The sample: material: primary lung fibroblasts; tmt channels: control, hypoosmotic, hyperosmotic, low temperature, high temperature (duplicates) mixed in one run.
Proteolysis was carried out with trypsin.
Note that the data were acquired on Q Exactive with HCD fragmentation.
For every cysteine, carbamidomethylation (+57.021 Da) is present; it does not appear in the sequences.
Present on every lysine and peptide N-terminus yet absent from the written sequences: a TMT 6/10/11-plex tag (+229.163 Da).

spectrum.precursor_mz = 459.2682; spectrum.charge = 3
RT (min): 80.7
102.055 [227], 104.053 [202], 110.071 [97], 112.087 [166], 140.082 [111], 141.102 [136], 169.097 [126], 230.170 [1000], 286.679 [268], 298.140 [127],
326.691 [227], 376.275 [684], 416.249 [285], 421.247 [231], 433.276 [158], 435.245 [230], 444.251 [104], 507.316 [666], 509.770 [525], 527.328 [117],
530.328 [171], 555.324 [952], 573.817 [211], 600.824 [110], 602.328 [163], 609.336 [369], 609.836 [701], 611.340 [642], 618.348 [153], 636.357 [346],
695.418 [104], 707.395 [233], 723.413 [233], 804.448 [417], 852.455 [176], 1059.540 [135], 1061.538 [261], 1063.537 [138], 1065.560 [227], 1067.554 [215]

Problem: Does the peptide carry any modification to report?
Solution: None to report.

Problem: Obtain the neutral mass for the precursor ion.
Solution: Multiplying (m/z − 1.00728) by 3 gives a neutral mass of 1374.783 Da.

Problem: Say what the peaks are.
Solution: 376.275 y1 +K, 507.316 y2 +M, 636.357 y3 +E, 707.395 y4 +A, 804.448 y5 +P, 416.249 b1 +W, 286.679 b2++ +R, 435.245 b5++ +PAE, 618.348 y3-H2O, 555.324 b2-NH3, 326.691 b3-NH3++, 723.413 b4-NH3, 852.455 b5-NH3, 141.102 int. PA-CO, 169.097 int. PA, 298.140 int. PAE, 102.055 imm. E, 104.053 imm. M, 112.087 imm. R-NH3, 230.170 intact tag

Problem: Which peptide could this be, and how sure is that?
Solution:
1. WRPAEMK, firm, 99%

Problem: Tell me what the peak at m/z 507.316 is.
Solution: The ion at m/z 507.316 is y2, corresponding to the last 2 residues (MK), charge 1+.

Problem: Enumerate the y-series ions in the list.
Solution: y1, y2, y3, y4 and y5.

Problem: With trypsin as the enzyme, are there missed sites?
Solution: Zero missed sites.

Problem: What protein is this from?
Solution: Ubiquitin carboxyl-terminal hydrolase 47 (Usp47, Q8BY87), residues 1233 to 1239.